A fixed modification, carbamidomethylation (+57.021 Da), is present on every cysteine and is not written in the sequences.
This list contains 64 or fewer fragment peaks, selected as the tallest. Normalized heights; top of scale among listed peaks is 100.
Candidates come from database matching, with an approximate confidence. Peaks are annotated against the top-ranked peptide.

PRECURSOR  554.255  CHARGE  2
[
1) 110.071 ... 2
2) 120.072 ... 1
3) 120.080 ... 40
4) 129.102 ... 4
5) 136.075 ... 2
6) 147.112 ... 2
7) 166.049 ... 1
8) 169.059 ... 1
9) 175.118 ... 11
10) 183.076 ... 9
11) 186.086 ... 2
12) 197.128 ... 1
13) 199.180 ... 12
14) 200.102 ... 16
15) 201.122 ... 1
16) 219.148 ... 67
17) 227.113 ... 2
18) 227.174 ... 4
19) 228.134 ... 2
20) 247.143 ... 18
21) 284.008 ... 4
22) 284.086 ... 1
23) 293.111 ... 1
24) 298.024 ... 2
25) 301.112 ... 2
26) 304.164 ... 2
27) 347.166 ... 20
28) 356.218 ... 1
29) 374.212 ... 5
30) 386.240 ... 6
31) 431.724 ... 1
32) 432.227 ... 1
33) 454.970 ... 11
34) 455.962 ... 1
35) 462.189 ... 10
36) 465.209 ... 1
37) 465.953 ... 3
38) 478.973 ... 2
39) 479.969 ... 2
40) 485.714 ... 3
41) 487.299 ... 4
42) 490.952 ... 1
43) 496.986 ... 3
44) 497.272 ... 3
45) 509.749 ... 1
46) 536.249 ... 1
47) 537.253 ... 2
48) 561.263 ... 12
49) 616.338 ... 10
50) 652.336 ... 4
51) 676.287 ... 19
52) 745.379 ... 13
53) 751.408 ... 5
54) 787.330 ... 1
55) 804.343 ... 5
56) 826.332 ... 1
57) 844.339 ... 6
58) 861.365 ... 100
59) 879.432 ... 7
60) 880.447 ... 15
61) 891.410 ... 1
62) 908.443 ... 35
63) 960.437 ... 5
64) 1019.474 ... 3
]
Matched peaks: 175.118: y1 | 347.166: y3 | 462.189: y4 | 561.263: y5 | 676.287: y6 | 804.343: y7 | 861.365: y8 | 960.437: y9 | 247.143: b2 | 304.164: b3 | 432.227: b4 | 844.339: y8-NH3 | 219.148: a2 | 186.086: int. GQ | 301.112: int. GQD | 120.080: imm F
Putative peptide: FVGQDVDGDR
Confidence: secure, 99%
Formula: C46H70N14O18 | Calculated mass: 1106.4993 Da | Matched intensity: 59% | From protein: CTP synthase 2 (CTPS2, Q9NRF8) | Observed mass: 1106.495 Da | Order taken from the database: G8-D9

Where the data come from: The sample was sourced from Homo sapiens. The method of fragmentation was HCD.